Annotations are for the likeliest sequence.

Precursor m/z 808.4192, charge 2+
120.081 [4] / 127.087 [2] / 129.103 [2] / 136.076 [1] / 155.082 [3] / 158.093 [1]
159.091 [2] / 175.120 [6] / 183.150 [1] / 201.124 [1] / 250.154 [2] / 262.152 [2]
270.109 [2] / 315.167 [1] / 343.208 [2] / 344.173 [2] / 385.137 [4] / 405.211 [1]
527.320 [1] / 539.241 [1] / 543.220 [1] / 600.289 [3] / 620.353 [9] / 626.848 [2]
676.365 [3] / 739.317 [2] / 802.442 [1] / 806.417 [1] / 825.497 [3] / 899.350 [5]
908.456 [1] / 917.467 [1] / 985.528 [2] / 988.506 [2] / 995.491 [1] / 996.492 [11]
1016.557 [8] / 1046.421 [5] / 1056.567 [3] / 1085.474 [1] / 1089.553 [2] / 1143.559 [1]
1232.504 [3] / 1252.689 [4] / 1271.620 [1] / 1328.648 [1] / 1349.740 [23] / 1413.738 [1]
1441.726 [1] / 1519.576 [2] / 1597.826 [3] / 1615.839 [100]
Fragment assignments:
  120.081 F immonium
  158.093 y1-NH3+
  175.120 y1+
  600.289 b5+
  620.353 y5+
  806.417 y7+
  996.492 b9+
  1016.557 y9+
  1143.559 b10+
  1271.620 b11+
  1328.648 b12+
  1413.738 a13+
  1441.726 b13+
  1615.839 p+
Best hit: (pyro)-QQFGRPIADFQGLR - 99%
Mods: cyclisation to pyroglutamate on the N-terminus | Backbone bonds with an ion: 7 of 13 | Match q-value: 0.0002 | Taxon: Streptomyces rimosus

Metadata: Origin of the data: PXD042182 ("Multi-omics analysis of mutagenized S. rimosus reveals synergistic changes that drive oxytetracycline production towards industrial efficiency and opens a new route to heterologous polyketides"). Taxonomy: Streptomyces rimosus subsp. rimosus. Sample conditions: material: cells. The proteins were cleaved with trypsin. Instrument | Q Exactive HF. Note that fragments of known charge are reported as if singly charged.